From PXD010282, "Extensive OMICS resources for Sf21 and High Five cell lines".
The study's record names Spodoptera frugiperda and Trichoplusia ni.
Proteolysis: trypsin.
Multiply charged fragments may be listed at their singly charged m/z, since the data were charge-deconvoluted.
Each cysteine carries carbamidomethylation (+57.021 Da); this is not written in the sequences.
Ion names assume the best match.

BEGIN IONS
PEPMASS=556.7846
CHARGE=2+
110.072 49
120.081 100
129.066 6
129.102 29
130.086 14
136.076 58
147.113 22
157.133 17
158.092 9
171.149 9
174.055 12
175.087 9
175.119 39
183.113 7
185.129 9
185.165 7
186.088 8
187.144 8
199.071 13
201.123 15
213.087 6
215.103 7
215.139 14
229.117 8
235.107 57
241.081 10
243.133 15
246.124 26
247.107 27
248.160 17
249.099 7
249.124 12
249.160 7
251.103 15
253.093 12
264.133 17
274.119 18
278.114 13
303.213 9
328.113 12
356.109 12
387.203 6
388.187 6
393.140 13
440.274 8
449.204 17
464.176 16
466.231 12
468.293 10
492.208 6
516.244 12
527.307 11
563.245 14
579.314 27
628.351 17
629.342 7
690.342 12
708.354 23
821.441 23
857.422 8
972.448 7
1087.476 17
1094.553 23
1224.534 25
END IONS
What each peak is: Imm-Y = 136.076 | y1-H2O = 129.102 | y4 = 579.314 | y6 = 821.441 | y5 = 708.354 | y1 = 147.113 | b2-H2O = 274.119 | a2 = 264.133 | y3-NH3 = 449.204 | y2 = 248.160 | y1-NH3 = 130.086 | y3 = 466.231 | y5-H2O = 690.342 | b4-H2O = 516.244 | b3-NH3 = 388.187 | b3-H2O = 387.203
First choice: QYLELW(+31.99)TK
Match confidence: highly likely, 90%
Lower-ranked matches: none
Monoisotopic mass: 1111.5550 Da
Explained intensity: 29%
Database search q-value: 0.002
Measured neutral mass: 1111.555 Da
Order taken from the database: Q1-Y2